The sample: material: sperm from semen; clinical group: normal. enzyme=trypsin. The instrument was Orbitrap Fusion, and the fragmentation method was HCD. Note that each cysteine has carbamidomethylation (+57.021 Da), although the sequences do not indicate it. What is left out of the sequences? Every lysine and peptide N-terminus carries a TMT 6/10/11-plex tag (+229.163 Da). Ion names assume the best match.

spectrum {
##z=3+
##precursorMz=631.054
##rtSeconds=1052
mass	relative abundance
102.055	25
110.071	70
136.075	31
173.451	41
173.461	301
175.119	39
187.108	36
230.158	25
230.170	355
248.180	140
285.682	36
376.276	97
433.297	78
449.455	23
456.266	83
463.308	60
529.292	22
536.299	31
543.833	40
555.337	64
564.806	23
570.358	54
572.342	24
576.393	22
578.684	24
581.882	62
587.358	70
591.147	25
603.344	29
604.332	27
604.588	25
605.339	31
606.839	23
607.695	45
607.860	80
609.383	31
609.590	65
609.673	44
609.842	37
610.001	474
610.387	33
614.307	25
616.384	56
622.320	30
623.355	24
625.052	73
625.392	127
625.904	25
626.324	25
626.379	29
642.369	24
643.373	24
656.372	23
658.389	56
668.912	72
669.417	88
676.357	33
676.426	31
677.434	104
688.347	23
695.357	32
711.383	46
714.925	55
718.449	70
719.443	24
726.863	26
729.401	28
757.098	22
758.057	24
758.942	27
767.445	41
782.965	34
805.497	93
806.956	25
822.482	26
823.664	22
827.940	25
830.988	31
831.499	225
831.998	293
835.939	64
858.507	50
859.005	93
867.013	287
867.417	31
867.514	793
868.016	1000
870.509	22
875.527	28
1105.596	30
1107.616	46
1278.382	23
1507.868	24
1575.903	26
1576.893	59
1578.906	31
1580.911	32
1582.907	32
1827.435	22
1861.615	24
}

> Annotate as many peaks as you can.
mz,ion
230.170,tag ion
625.392,y8²⁺
677.434,y4
376.276,y1
805.497,y6
669.417,y9²⁺ 13C
456.266,b2
607.860,b8²⁺
625.052,precursor-H2O³⁺
668.912,y9²⁺
718.449,y10²⁺
555.337,b3
581.882,y7²⁺
463.308,y2
616.384,y8-H2O²⁺
658.389,b9²⁺
714.925,b10²⁺
711.383,b5-H2O
543.833,b6²⁺
782.965,y11²⁺
729.401,b5
102.055,imm(E)
572.342,b7²⁺
642.369,b4
576.393,y3

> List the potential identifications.
1. PEVSSKGATISK 99%

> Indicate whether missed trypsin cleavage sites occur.
1, located after K6.

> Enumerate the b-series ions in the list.
b2, b3, b4, b5, b6, b7, b8, b9 and b10.